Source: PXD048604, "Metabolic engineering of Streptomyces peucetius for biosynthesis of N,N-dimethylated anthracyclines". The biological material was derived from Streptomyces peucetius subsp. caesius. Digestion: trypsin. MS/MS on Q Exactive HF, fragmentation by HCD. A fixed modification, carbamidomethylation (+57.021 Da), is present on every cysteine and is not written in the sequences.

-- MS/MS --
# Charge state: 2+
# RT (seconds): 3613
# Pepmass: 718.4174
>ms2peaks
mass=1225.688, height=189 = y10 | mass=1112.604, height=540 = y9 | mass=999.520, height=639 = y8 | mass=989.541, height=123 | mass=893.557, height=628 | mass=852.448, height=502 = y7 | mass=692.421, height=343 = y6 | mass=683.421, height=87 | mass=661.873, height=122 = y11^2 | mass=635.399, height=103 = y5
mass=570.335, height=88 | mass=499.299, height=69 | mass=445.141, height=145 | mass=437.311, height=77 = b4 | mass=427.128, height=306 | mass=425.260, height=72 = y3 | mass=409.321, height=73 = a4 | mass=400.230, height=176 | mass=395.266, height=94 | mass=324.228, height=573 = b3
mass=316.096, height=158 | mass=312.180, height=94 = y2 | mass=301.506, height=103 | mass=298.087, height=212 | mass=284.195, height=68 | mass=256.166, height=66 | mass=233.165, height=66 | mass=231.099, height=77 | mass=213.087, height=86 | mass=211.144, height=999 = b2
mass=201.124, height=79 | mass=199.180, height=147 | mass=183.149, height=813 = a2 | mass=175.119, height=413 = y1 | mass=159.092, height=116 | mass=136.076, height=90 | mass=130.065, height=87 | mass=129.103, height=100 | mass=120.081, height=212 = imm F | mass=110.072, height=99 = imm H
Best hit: IPILFCGPLLHR [confident, 99%]
Modified residues: only the fixed ones | Calculated mass: 1434.8170 Da | Mass error: +2.3 ppm | Matched intensity: 65% | Bond coverage: 10 of 11 | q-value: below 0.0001 | From protein: UDP-N-acetylglucosamine 1-carboxyvinyltransferase (murA, A0ABY6I958) | Position in protein: 101-112